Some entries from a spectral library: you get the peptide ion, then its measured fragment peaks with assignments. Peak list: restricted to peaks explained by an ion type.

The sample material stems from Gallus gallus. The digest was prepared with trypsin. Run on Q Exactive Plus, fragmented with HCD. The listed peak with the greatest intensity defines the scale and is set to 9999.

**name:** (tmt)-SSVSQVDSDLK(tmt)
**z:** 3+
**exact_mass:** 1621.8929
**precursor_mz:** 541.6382
# Mass  Relative  Annotation
101.071  1791  imm. Q
175.071  880  internal-DS-28
185.056  727  internal-DS-18
198.087  1166  internal-SQ-18
203.066  667  internal-DS
215.102  989  internal-VD
216.097  1309  internal-SQ
230.170  3330  cleaved tag
317.200  655  b1
376.275  9999  y1
404.233  4512  b2
475.307  2040  a3
485.290  589  b3-18
489.359  8385  y2
503.301  7270  b3
562.341  627  a4
572.323  4131  b4-18
590.334  4584  b4
604.386  2944  y3
690.397  2294  a5
691.417  4610  y4
700.382  1870  b5-18
718.392  8344  b5
788.436  1332  y5-18
806.444  4724  y5
817.459  789  b6
905.508  769  y6
932.489  662  b7
1134.538  651  b9
END
Probability correct: 0.99

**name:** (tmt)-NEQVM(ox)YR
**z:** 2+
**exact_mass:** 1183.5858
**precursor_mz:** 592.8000
# Mass  Relative  Annotation
112.087  220  imm. R-17
136.076  585  imm. Y
158.092  215  y1-17
175.119  904  y1
230.170  578  cleaved tag
321.155  361  y2-17
338.182  279  y2
473.255  400  b2
560.800  9999  prec-64^2+
573.317  235  a3
601.312  1033  b3
648.347  368  y5-64
672.385  1291  a4
700.377  652  b4
777.384  185  y6-64
783.418  595  b5-64
END
Probability correct: 0.99

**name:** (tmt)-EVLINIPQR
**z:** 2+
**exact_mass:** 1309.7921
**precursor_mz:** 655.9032
# Mass  Relative  Annotation
158.091  532  y1-17
175.119  5135  y1
226.118  2452  internal-PQ
228.135  936  internal-IN
230.170  5924  cleaved tag
286.150  1533  y2-17
331.219  2153  a1
359.211  4519  b1
383.203  6404  y3-17
400.230  2882  y3
430.287  1359  a2
458.279  3600  b2
496.291  582  y4-17
571.363  6351  b3
610.326  692  y5-17
627.355  2105  y5
646.894  719  prec-18^2+
684.450  3502  b4
740.440  1541  y6
770.493  840  a5
798.489  9999  b5
853.527  3655  y7
911.570  4281  b6
952.590  3901  y8
END
Probability correct: 0.99

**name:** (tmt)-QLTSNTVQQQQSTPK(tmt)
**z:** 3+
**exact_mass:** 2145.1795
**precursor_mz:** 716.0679
# Mass  Relative  Annotation
101.071  1404  imm. Q
230.170  2435  cleaved tag
257.123  1501  internal-QQ
358.229  1189  b1
376.274  2702  y1
385.182  603  internal-QQQ
471.311  1157  b2
473.327  9999  y2
572.357  1440  b3
574.375  1276  y3
659.390  1069  b4
661.408  2754  y4
771.450  406  y5-18
773.432  2304  b5
789.463  1169  y5
846.481  486  a6
856.466  1308  b6-18
874.480  3493  b6
900.494  514  y6-17
945.556  559  a7
973.549  2922  b7
1101.603  1520  b8
1229.655  502  b9
END
Probability correct: 0.99

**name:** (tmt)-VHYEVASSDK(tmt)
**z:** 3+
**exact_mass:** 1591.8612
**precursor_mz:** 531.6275
# Mass  Relative  Annotation
102.055  868  imm. E
110.071  3300  imm. H
136.075  9350  imm. Y
230.169  4751  cleaved tag
233.652  1683  b2^2+
293.113  1135  internal-YE
301.243  674  a1
315.183  2856  b3^2+
329.237  2250  b1
376.274  5317  y1
379.704  9999  b4^2+
429.240  1937  b5^2+
438.302  597  a2
466.296  9106  b2
491.302  2174  y2
578.333  2856  y3
629.356  1546  b3
665.366  4287  y4
718.395  1129  y5-18
736.402  3195  y5
758.402  3174  b4
835.466  722  y6
END
Probability correct: 0.99